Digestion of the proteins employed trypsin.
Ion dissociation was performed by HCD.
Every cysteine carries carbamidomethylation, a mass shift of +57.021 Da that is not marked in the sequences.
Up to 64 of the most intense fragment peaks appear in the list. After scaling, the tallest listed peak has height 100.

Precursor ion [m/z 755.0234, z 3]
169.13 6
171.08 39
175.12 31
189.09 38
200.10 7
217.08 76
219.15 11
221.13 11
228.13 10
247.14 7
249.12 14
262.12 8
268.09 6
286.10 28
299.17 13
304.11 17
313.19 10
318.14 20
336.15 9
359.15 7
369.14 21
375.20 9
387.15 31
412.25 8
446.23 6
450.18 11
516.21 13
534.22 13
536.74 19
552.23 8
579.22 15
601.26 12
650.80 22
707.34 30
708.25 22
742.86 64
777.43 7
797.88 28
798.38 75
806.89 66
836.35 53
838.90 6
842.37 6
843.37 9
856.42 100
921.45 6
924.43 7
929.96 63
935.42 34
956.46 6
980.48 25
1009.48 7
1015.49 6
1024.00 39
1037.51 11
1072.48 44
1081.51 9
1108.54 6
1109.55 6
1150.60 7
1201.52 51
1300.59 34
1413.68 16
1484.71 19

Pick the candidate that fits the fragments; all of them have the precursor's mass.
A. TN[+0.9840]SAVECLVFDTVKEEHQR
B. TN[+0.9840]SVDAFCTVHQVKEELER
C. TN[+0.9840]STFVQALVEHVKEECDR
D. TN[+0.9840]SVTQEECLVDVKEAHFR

Answer C: TN[+0.9840]STFVQALVEHVKEECDR.

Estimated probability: 99%
Ions assigned: 175.12 -> y1, 450.18 -> y3, 579.22 -> y4, 836.35 -> y6, 935.42 -> y7, 1072.48 -> y8, 536.74 -> y8^2+, 1201.52 -> y9, 601.26 -> y9^2+, 1300.59 -> y10, 650.80 -> y10^2+, 1413.68 -> y11, 707.34 -> y11^2+, 1484.71 -> y12, 742.86 -> y12^2+, 806.89 -> y13^2+, 856.42 -> y14^2+, 929.96 -> y15^2+, 980.48 -> y16^2+, 1024.00 -> y17^2+, 1081.51 -> y18^2+, 217.08 -> b2, 304.11 -> b3, 552.23 -> b5, 797.88 -> y13-H2O^2+, 798.38 -> y13-NH3^2+, 921.45 -> y15-NH3^2+, 1015.49 -> y17-NH3^2+, 286.10 -> b3-H2O, 387.15 -> b4-H2O, 534.22 -> b5-H2O, 189.09 -> a2, 200.10 -> QA internal, 219.15 -> FV-CO internal, 221.13 -> TF-CO internal, 228.13 -> VQ internal, 247.14 -> FV internal, 249.12 -> TF internal, 299.17 -> VQA internal, 313.19 -> QAL internal, 318.14 -> STF-H2O internal, 336.15 -> STF internal, 375.20 -> FVQ internal, 412.25 -> VQAL internal